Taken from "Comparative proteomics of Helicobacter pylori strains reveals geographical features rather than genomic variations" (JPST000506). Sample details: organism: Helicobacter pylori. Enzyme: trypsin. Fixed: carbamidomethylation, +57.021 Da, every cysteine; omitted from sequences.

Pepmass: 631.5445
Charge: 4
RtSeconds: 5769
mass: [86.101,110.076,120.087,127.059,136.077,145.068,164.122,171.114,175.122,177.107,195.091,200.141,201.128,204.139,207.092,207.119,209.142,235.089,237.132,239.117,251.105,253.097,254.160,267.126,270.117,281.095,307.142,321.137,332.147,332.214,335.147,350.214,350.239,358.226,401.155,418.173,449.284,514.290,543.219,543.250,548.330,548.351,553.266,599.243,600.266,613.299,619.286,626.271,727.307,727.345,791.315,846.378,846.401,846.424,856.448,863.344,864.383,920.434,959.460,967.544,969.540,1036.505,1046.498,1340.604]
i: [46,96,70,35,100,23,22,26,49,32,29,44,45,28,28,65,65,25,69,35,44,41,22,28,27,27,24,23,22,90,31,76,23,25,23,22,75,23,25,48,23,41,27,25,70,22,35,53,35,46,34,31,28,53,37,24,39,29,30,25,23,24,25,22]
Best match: HVIVVSGDGDGFAIGGNHTM(+15.99)HACR, probability 90%
Chemical formula: C105H163N35O34S2
Monoisotopic mass: 2522.1543 Da
Error: -2.1 ppm
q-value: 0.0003
Neutral mass: 2522.149 Da
Order not fixed by the main ion series: H1-V2, S6-G11, A13-H18, T19-M20, H21-A22
Explained peaks:
175.122: y1
209.142: a2
237.132: b2
332.214: b3-H2O
335.147: y2
350.214: b3
449.284: b4
543.250: y4
548.351: b5
626.271: y11-H2O^2
791.315: y6
846.424: b9-H2O
864.383: y7-CH4SO
1036.505: b11
1340.604: y12